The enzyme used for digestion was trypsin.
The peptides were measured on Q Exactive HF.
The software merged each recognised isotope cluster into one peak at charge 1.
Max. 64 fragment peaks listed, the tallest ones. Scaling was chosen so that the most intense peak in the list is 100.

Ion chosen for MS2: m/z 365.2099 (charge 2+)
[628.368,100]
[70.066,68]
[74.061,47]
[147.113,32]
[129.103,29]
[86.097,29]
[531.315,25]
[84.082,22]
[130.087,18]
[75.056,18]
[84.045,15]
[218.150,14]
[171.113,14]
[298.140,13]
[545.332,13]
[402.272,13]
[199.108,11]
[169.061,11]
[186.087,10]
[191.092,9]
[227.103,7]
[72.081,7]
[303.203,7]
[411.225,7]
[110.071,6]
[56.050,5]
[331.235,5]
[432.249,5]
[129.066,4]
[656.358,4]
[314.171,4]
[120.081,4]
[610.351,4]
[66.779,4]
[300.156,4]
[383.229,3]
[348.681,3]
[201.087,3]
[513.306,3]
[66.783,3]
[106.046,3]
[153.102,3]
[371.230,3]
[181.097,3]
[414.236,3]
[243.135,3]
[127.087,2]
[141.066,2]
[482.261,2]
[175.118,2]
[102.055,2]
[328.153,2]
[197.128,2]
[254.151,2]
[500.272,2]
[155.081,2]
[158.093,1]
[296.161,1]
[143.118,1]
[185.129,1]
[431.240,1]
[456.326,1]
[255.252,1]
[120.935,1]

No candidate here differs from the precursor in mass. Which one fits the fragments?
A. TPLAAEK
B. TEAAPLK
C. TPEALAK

C, TPEALAK.

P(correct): 99%
Fragment ions:
628.368 y6
70.066 Imm-P
74.061 a1
147.113 y1
129.103 y1-H2O
86.097 Imm-L/I
531.315 y5
84.082 Imm-K-NH3
130.087 y1-NH3
84.045 Imm-E-H2O
218.150 y2
171.113 a2
298.140 internal-PEA
402.272 y4
199.108 b2
227.103 internal-PE
411.225 internal-PEAL
331.235 y3
314.171 internal-EAL
610.351 y6-H2O
300.156 a3
201.087 internal-EA
513.306 y5-H2O
181.097 b2-H2O
482.261 internal-PEALA
102.055 Imm-E
328.153 b3
296.161 internal-EAL-H2O
185.129 internal-AL